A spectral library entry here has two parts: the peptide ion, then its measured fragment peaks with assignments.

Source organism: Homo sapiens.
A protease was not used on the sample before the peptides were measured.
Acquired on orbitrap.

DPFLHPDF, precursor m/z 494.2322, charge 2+
[110.071, 0.294] [Imm-H] [119.049, 0.033] [120.081, 1.000] [Imm-F]
[129.102, 0.120] [133.086, 0.199] [136.076, 0.400]
[147.044, 0.029] [166.086, 0.500] [y1] [173.128, 0.028]
[177.112, 0.033] [183.149, 0.040] [185.092, 0.214] [a2]
[199.181, 0.106] [203.081, 0.031] [204.134, 0.028]
[207.113, 0.079] [211.144, 0.041] [213.087, 0.191] [b2]
[217.133, 0.052] [219.113, 0.036] [221.129, 0.031]
[227.028, 0.030] [229.155, 0.033] [233.129, 0.202]
[235.119, 0.052] [245.129, 0.042] [247.153, 0.034]
[249.124, 0.053] [251.150, 0.084] [255.113, 0.053]
[261.091, 0.036] [261.124, 0.144] [267.134, 0.106]
[281.114, 0.028] [y2] [301.080, 0.027] [318.145, 0.250]
[318.181, 0.034] [320.155, 0.028] [325.118, 0.034]
[360.155, 0.116] [b3] [378.166, 0.193] [y3] [380.208, 0.033]
[398.219, 0.186] [internal FLH] [403.234, 0.118] [424.186, 0.031]
[429.172, 0.044] [431.229, 0.115] [446.261, 0.035]
[448.255, 0.036] [453.228, 0.048] [467.276, 0.037]
[481.208, 0.149] [497.213, 0.051] [y4-H2O] [559.286, 0.044]
[566.297, 0.155] [594.292, 0.069] [610.299, 0.029] [b5]
[611.319, 0.106] [742.308, 0.123] [763.434, 0.045]
[775.378, 0.033] [y6] [788.315, 0.059] [875.346, 0.097]
[905.418, 0.035]
Confidence in the match: fairly high

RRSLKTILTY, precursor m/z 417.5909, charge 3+
[110.071, 0.090] [119.049, 0.033] [120.081, 0.067]
[123.044, 0.039] [129.102, 0.067] [132.102, 0.027]
[136.076, 0.420] [Imm-Y] [165.055, 0.336] [182.081, 0.356] [y1]
[187.144, 0.062] [203.081, 0.041] [237.124, 0.026]
[265.119, 0.039] [y2-H2O] [283.129, 0.130] [y2] [286.151, 0.028]
[295.200, 0.081] [b2-H2O] [304.203, 0.085] [332.206, 0.030]
[340.719, 0.094] [349.724, 0.045] [351.230, 0.027]
[353.727, 0.056] [357.233, 0.027] [357.740, 0.066]
[362.732, 0.130] [b6-H2O²⁺] [380.251, 0.035] [389.196, 0.044]
[389.265, 0.035] [390.745, 0.035] [392.269, 0.056]
[405.277, 0.031] [408.264, 0.037] [420.284, 0.031]
[427.788, 0.046] [436.793, 0.042] [442.296, 0.034]
[456.792, 0.033] [485.323, 0.036] [internal RSLK] [496.300, 0.040] [b4-NH3]
[499.336, 0.028] [513.330, 0.070] [b4] [624.395, 0.056] [b5-NH3]
[641.420, 0.048] [b5] [724.457, 0.065] [b6-H2O] [742.467, 0.113] [b6]
[810.528, 0.114] [825.505, 0.129] [827.556, 1.000] [a7]
[837.540, 0.105] [b7-H2O] [855.545, 0.313] [b7] [884.578, 0.148]
[895.620, 0.098] [910.593, 0.087] [923.616, 0.092]
[928.605, 0.266] [938.591, 0.085] [940.640, 0.978] [a8]
[956.598, 0.091] [968.635, 0.448] [b8] [996.668, 0.080]
[1041.688, 0.271] [a9] [1051.672, 0.160] [b9-H2O] [1069.683, 0.215] [b9]
[1179.374, 0.031]
Confidence in the match: high

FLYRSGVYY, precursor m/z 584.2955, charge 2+
[110.071, 0.202] [111.044, 0.028] [119.049, 0.052]
[120.081, 0.550] [Imm-F] [123.044, 0.033] [129.055, 0.053]
[129.102, 0.132] [133.086, 0.076] [136.076, 1.000] [Imm-Y]
[137.060, 0.029] [147.044, 0.021] [165.055, 0.213]
[173.081, 0.022] [173.128, 0.054] [177.112, 0.021]
[181.061, 0.032] [182.081, 0.237] [y1] [184.073, 0.124]
[195.088, 0.028] [201.123, 0.027] [203.081, 0.026]
[211.097, 0.036] [216.098, 0.024] [217.082, 0.140]
[221.129, 0.025] [223.166, 0.031] [233.165, 0.096] [a2]
[239.128, 0.024] [244.093, 0.032] [245.077, 0.142]
[249.160, 0.044] [261.160, 0.027] [b2] [283.144, 0.022]
[287.118, 0.020] [303.146, 0.029] [315.196, 0.043]
[331.165, 0.027] [345.144, 0.035] [y2] [351.206, 0.034]
[389.232, 0.025] [392.145, 0.038] [407.243, 0.025]
[425.253, 0.021] [487.251, 0.026] [527.280, 0.022]
[535.298, 0.026] [566.152, 0.022] [580.323, 0.039] [b4]
[627.238, 0.027] [696.384, 0.059] [a6] [724.376, 0.126] [b6]
[744.368, 0.060] [y6] [776.290, 0.026] [795.451, 0.589] [a7]
[823.447, 0.201] [b7] [875.509, 0.037] [907.431, 0.262] [y7]
[920.428, 0.045] [958.514, 0.261] [a8] [986.511, 0.046] [b8]
[1020.516, 0.059] [y8] [1029.507, 0.024] [1166.610, 0.037]
[1179.618, 0.037]
Confidence in the match: high

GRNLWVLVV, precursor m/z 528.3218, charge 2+
[110.071, 0.085] [115.075, 0.078] [120.081, 0.274]
[129.102, 0.049] [130.065, 0.102] [131.118, 0.050]
[132.102, 0.110] [136.076, 0.059] [143.118, 0.054]
[147.102, 0.036] [149.132, 0.057] [159.092, 0.171] [Imm-W]
[161.117, 0.043] [166.086, 0.113] [173.128, 0.064]
[183.113, 0.102] [185.165, 0.172] [187.144, 0.118]
[199.180, 0.206] [201.123, 0.064] [213.160, 0.098]
[217.155, 0.141] [y2] [227.029, 0.059] [227.175, 0.143]
[228.134, 0.249] [229.118, 0.226] [235.165, 0.211]
[242.150, 0.141] [244.093, 0.200] [246.145, 0.044]
[269.161, 0.043] [269.175, 0.323] [314.172, 0.095] [b5²⁺]
[328.172, 0.043] [b3] [342.202, 0.163] [351.253, 0.046]
[355.234, 0.082] [356.716, 0.039] [357.177, 0.313]
[369.264, 0.051] [429.249, 0.054] [429.270, 0.063]
[441.256, 0.093] [b4] [453.232, 0.094] [455.287, 0.049]
[470.261, 0.365] [495.303, 0.047] [538.322, 0.043]
[543.257, 0.036] [555.350, 0.136] [583.344, 0.221]
[597.346, 0.044] [599.341, 0.333] [a5] [627.335, 0.501] [b5]
[696.429, 0.063] [698.409, 0.833] [a6] [725.421, 0.092]
[726.404, 1.000] [b6] [740.421, 0.052] [811.494, 0.675] [a7]
[839.488, 0.605] [b7] [849.471, 0.053] [910.563, 0.145] [a8]
[938.558, 0.046] [b8]
Confidence in the match: high

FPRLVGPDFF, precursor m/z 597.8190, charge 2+
[110.071, 0.050] [115.087, 0.014] [120.081, 1.000] [Imm-F]
[127.087, 0.017] [internal GP-CO] [129.102, 0.071] [130.065, 0.017]
[136.076, 0.087] [155.081, 0.031] [internal GP] [159.092, 0.022]
[166.053, 0.057] [166.086, 0.160] [y1] [169.134, 0.030]
[171.076, 0.012] [184.073, 0.079] [189.087, 0.024]
[197.129, 0.038] [207.113, 0.012] [213.087, 0.049] [internal PD]
[217.134, 0.014] [a2] [227.028, 0.029] [228.134, 0.011]
[233.165, 0.041] [235.108, 0.021] [253.086, 0.048]
[270.109, 0.084] [internal GPD] [293.198, 0.016] [299.139, 0.016]
[301.129, 0.017] [310.213, 0.018] [313.155, 0.036] [y2]
[350.219, 0.014] [368.211, 0.035] [384.203, 0.018] [b3-NH3]
[389.182, 0.020] [401.230, 0.047] [b3] [410.305, 0.022]
[412.316, 0.015] [424.256, 0.024] [430.329, 0.022]
[466.314, 0.012] [internal PRLV] [486.318, 0.025] [a4] [497.287, 0.014] [b4-NH3]
[507.316, 0.013] [514.314, 0.041] [b4] [523.335, 0.027] [internal PRLVG]
[579.372, 0.011] [585.387, 0.100] [a5] [613.383, 0.084] [b5]
[638.363, 0.025] [642.410, 0.022] [a6] [670.403, 0.136] [b6]
[735.415, 0.114] [743.328, 0.013] [784.484, 0.026]
[810.498, 0.115] [838.492, 0.024] [854.489, 0.018] [a8]
[865.461, 0.015] [b8-NH3] [882.483, 0.716] [b8] [883.418, 0.012]
[1001.551, 0.036] [a9] [1029.553, 0.041] [b9] [1047.563, 0.030] [y9]
[1179.445, 0.020]
Confidence in the match: high